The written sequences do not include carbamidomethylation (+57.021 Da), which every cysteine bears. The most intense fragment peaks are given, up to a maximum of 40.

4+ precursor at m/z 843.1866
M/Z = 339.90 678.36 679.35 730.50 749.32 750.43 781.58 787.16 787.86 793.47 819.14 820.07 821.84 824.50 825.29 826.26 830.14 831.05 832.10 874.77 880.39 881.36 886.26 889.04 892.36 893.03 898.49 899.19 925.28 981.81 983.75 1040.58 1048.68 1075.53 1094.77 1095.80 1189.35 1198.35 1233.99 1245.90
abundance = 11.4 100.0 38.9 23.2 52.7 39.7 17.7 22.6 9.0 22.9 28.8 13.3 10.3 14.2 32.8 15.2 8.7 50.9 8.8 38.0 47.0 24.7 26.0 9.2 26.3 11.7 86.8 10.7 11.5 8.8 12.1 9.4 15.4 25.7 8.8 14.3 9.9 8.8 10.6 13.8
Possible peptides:
1. LLGDDPKEEEKLESHLQNLSTLMAPTYK(ac)K	fairly high, 85%
2. LLGDDPKEEEKLESHLQNLSTLMAPTYKK(ac)	very low, 5%
Modifications: acetylation on K28; Calculated monoisotopic mass: 3368.7174 Da; Intensity explained: 62%; Backbone bonds with an ion: 9 of 28; From protein: Methylcytosine dioxygenase TET2 (TET2, Q6N021); Organism: Homo sapiens; Measured neutral mass: 3368.717 Da; Order taken from the database: G3-H15, L16-Q17, N18-L19, S20-T21, P25-K28
What each peak is (first sequence): 678.36 y5+; 898.49 b24+++; 749.32 y6+; 831.05 b22+++; 880.39 y7+; 679.35 y5+ isotope; 874.77 b23+++; 825.29 y14++; 1075.53 b28+++; 881.36 y7+ isotope; 730.50 b19+++; 1048.68 y27+++; 1245.90 b22++; 339.90 y5++; 1189.35 b21++; 1094.77 y9+ or b19++; 981.81 b17++

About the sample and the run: Proteins were subjected to digestion with trypsin. Tandem mass spectra were obtained on LTQ Orbitrap Elite by means of CID fragmentation. The fragment scans are low resolution (about ±0.5 m/z).